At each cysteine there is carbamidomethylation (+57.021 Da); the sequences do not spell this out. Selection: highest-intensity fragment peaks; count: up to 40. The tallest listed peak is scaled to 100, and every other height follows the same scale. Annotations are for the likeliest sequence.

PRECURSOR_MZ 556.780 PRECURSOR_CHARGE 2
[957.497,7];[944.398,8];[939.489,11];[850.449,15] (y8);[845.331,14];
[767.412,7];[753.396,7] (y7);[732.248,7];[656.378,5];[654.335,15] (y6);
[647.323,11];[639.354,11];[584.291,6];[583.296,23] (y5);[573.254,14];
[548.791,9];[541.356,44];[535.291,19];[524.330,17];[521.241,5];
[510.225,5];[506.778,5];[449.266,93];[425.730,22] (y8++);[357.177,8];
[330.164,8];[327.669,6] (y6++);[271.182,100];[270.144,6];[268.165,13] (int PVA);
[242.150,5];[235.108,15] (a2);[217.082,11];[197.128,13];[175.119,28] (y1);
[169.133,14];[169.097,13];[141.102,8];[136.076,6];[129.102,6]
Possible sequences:
- DFPVAPHSSR | secure
Chemical formula: C49H73N15O15
Monoisotopic mass: 1111.5411 Da
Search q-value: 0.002
Precursor neutral mass: 1111.545 Da
Order taken from the database: D1-F2, P6-S9

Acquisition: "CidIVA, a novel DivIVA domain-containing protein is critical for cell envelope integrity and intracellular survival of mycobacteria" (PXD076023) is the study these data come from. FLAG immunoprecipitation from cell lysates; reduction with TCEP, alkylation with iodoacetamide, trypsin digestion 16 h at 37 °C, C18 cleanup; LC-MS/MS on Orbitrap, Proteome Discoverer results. Recorded for this sample: organism: Mycobacterium smegmatis; material: cell lysate immunoprecipitate; treatment: anti-FLAG pull-down; time: 12 h growth. The digestion used trypsin. For these measurements the instrument was orbitrap and fragmentation was done by HCD.